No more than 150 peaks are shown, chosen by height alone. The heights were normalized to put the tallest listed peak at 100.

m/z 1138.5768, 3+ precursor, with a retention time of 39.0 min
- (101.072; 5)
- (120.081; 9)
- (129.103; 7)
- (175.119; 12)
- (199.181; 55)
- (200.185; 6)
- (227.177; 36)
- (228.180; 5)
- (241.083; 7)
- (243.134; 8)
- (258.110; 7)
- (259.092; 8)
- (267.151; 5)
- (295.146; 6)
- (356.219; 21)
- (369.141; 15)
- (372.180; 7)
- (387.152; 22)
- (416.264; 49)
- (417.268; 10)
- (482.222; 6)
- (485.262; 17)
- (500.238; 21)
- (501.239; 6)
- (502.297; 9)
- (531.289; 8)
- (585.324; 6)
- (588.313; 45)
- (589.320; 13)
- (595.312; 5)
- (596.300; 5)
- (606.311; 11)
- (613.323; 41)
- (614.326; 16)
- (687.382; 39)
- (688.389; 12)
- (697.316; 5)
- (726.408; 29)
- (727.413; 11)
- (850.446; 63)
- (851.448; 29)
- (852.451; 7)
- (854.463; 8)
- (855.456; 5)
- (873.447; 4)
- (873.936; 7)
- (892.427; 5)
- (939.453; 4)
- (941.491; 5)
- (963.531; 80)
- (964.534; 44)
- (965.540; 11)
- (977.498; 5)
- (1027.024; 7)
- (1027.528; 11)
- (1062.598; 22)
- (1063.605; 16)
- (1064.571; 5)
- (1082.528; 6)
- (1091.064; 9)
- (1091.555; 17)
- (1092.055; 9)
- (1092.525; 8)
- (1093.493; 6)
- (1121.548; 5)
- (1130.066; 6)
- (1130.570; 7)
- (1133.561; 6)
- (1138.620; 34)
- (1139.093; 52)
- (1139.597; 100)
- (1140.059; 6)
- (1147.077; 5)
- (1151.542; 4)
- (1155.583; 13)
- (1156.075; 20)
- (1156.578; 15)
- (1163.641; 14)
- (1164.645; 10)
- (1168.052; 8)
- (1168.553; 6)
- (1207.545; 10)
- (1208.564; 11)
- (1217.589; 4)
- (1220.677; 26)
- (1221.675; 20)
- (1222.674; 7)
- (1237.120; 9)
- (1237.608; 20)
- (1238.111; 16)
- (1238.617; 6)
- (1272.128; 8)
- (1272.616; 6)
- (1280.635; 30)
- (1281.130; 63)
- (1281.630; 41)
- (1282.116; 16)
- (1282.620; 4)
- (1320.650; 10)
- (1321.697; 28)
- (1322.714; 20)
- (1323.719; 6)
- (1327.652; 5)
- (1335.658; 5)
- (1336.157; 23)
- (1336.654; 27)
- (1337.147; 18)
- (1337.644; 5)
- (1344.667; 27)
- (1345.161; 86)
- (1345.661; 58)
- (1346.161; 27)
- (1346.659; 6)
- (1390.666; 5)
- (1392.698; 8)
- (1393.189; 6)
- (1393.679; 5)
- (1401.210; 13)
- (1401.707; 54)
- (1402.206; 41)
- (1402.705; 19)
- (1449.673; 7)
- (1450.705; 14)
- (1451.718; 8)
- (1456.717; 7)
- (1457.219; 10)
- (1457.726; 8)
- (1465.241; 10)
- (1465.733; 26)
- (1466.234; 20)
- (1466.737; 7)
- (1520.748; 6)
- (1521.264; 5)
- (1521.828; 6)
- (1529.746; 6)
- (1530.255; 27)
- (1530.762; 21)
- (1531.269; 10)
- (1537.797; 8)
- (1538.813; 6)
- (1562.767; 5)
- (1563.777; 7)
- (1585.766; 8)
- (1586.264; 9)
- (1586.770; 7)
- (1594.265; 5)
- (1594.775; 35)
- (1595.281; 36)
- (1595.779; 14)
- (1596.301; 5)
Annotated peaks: 175.119 y1, 416.264 y4, 531.289 y5, 588.313 y6, 687.382 y7, 850.446 y8, 963.531 y9, 1062.598 y10, 1163.641 y11, 1220.677 y12, 1321.697 y13, 1537.797 y15, 1027.024 y19 2+, 1091.064 y20 2+, 1155.583 y21 2+, 1237.120 y22 2+, 1280.635 y23 2+, 1344.667 y24 2+, 1401.210 y25 2+, 1465.241 y26 2+, 1529.746 y27 2+, 1594.265 y28 2+, 227.177 b2, 356.219 b3, 485.262 b4, 613.323 b5, 726.408 b6, 854.463 b7, 941.491 b8, 873.447 b14 2+, 1520.748 y15-NH3, 1082.528 y20-NH3 2+, 1147.077 y21-NH3 2+, 1272.128 y23-NH3 2+, 1335.658 y24-H2O 2+, 1336.157 y24-NH3 2+, 1392.698 y25-NH3 2+, 1456.717 y26-NH3 2+, 1585.766 y28-NH3 2+, 595.312 b5-H2O, 596.300 b5-NH3, 1168.052 b20-NH3 2+, 1217.589 b21-NH3 2+, 199.181 a2, 585.324 a5, 241.083 internal-EE-H2O, 243.134 internal-IE, 258.110 internal-EQ, 259.092 internal-EE, 369.141 internal-EEQ-H2O, 372.180 internal-IEE, 387.152 internal-EEQ, 500.238 internal-IEEQ, 101.072 imm. Q, 200.185 a2 iso1, 228.180 b2 iso1, 417.268 y4 iso1, 501.239 internal-IEEQ iso1, 589.320 y6 iso1, 614.326 b5 iso1, 688.389 y7 iso1, 727.413 b6 iso1, 851.448 y8 iso1, 852.451 y8 iso2, 964.534 y9 iso1, 965.540 y9 iso2, 1027.528 y19 2+ iso1, 1063.605 y10 iso1, 1156.075 y21 2+ iso1, 1156.578 y21 2+ iso2, 1164.645 y11 iso1, 1168.553 b20-NH3 2+ iso1, 1221.675 y12 iso1, 1222.674 y12 iso2, 1281.130 y23 2+ iso1, 1281.630 y23 2+ iso2, 1336.654 y24-NH3 2+ iso1, 1337.147 y24-NH3 2+ iso2, 1337.644 y24-NH3 2+ iso3, 1393.189 y25-NH3 2+ iso1, 1393.679 y25-NH3 2+ iso2, 1457.219 y26-NH3 2+ iso1, 1457.726 y26-NH3 2+ iso2, 1465.733 y26 2+ iso1, 1466.234 y26 2+ iso2, 1466.737 y26 2+ iso3, 1538.813 y15 iso1, 1586.264 y28-NH3 2+ iso1, 1586.770 y28-NH3 2+ iso2
ID: IIEEQIQSYEQRVEMSETGTVLYVGDGIAR
ID confidence: 0.99
Lower-ranked matches: none
Mass error: +7.8 ppm
Matched intensity: 60%
Backbone bonds with an ion: 23 of 29
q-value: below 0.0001
Source protein: ATP synthase subunit alpha (atpA, Q72E02)

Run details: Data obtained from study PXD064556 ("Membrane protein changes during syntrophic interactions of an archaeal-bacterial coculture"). Species in the dataset: Nitratidesulfovibrio vulgaris str. Hildenborough and Methanococcus maripaludis S2. Sample details: material: whole cells; medium: CCMA medium, anaerobic, 37 °C; time: stationary phase. Cleavage enzyme: trypsin. Instrument used: Orbitrap Exploris 480. Fragmentation used: HCD.